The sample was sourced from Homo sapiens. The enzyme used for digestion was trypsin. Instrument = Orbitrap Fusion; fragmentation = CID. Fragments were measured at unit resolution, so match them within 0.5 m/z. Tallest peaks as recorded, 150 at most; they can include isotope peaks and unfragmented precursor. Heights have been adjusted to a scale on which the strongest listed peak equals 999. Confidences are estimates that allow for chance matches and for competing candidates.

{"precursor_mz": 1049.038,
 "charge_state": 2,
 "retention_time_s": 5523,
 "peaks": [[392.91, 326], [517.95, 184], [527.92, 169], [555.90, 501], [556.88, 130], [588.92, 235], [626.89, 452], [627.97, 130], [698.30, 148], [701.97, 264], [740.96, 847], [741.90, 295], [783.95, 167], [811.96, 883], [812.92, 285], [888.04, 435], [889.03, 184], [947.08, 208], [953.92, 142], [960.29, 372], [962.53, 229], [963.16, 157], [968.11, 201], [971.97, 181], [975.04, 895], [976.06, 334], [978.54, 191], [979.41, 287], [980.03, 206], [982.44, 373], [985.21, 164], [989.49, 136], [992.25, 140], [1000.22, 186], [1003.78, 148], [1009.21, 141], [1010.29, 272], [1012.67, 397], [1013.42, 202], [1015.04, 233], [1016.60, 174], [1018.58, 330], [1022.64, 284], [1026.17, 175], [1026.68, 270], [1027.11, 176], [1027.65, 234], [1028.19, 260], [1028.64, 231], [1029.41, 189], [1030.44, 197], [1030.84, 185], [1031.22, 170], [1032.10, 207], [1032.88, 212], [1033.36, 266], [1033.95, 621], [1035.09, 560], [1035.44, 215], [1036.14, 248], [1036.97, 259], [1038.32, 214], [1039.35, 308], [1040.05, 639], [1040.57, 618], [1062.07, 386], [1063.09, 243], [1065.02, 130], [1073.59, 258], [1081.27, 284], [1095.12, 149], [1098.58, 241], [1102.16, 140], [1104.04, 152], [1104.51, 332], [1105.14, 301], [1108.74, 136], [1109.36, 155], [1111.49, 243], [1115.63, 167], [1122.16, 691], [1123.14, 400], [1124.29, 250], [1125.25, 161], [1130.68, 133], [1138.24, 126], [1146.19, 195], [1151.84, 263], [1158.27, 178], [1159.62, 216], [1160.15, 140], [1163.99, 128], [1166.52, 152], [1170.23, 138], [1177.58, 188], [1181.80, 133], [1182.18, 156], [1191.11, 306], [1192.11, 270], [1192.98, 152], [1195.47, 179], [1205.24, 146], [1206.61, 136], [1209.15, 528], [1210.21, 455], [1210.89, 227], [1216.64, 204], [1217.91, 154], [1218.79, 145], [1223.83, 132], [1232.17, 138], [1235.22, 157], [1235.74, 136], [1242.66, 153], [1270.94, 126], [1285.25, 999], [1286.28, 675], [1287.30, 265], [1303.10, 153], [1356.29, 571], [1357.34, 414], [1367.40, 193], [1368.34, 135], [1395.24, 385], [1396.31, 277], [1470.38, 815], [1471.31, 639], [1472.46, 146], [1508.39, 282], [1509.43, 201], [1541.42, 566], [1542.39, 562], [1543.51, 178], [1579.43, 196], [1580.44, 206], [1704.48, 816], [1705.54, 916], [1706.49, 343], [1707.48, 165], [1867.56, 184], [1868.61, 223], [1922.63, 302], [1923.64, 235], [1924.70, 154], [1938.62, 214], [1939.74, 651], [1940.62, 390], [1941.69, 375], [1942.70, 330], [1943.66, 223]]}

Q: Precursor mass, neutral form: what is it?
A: 2096.061 Da = 2 × (m/z − 1.00728).

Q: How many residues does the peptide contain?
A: Its length is 15 residues.

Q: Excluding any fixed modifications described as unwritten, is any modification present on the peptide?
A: Yes. Modification(s): a TMT 6/10/11-plex tag on the N-terminus.

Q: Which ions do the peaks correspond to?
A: 588.92 y5, 701.97 y6, 888.04 y7, 1122.16 y9, 1285.25 y10, 1356.29 y11, 1470.38 y12, 1541.42 y13, 1704.48 y14, 392.91 b1, 555.90 b2, 626.89 b3, 740.96 b4, 811.96 b5, 975.04 b6, 1062.07 b7, 1209.15 b8, 1395.24 b9, 1508.39 b10, 1579.43 b11, 1922.63 b14, 527.92 a2, 783.95 a5, 947.08 a6, 517.95 y4 or y8^2, 556.88 b2+i, 627.97 b3+i, 741.90 b4+i, 812.92 b5+i, 889.03 y7+i, 976.06 b6+i, 1063.09 b7+i, 1123.14 y9+i, 1210.21 b8+i, 1286.28 y10+i, 1357.34 y11+i, 1396.31 b9+i, 1471.31 y12+i, 1509.43 b10+i, 1542.39 y13+i, 1580.44 b11+i, 1705.54 y14+i, 1923.64 b14+i

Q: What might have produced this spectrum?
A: (tmt)-YYANAYSFWLATIER
How sure: 0.99